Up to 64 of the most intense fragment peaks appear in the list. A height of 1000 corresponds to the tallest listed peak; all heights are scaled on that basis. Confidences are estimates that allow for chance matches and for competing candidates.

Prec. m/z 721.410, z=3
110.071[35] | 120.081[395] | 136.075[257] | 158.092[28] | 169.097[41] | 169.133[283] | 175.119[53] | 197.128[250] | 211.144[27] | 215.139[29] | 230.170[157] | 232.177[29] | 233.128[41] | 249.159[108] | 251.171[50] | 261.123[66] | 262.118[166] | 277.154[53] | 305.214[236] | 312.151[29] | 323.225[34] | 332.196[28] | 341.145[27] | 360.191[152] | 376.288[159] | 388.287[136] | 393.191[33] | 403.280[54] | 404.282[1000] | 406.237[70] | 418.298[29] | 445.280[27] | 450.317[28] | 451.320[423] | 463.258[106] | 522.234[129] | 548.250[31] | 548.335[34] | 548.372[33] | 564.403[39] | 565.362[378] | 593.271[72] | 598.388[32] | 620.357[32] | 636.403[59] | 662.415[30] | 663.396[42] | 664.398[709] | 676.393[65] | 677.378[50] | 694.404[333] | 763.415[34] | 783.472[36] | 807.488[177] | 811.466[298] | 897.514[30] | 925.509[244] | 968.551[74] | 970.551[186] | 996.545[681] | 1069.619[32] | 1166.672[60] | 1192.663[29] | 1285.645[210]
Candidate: (+304.21)-VPYFNAPVYLENK(+304.21) (near certain, 99%)
Elemental formula: C91[13C]14H158N18[15N]4O26
Bond coverage: 11 of 12
From protein: H/ACA ribonucleoprotein complex subunit 1 (Gar1, Q9CY66)
Protein positions: 106-118
Organism: Mus musculus
Order taken from the database: P2-Y3
Fragment annotation:
451.320 → y1
565.362 → y2
694.404 → y3
807.488 → y4
970.551 → y5
1069.619 → y6
1166.672 → y7
404.282 → b1
664.398 → b3
811.466 → b4
925.509 → b5
996.545 → b6
1192.663 → b8
548.335 → y2-NH3
676.393 → y3-H2O
677.378 → y3-NH3
376.288 → a1
636.403 → a3
783.472 → a4
897.514 → a5
968.551 → a6
169.097 → internal AP
169.133 → internal PV-CO
197.128 → internal PV
233.128 → internal PY-CO
249.159 → internal YL-CO
261.123 → internal PY
262.118 → internal FN
277.154 → internal YL
360.191 → internal PVY
522.234 → internal PYFN
593.271 → internal PYFNA
120.081 → imm F
136.075 → imm Y
305.214 → intact tag

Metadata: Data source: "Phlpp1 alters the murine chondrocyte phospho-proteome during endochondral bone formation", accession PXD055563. The sample was prepared from Mus musculus. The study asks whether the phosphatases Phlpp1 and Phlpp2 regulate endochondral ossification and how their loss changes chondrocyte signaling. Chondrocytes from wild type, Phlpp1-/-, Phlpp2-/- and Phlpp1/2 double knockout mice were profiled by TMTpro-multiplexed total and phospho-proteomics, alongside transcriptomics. Experimental condition: material: chondrocytes; extract: total protein (unenriched); fraction: 04. enzyme=trypsin. Instrument | Orbitrap Fusion Lumos.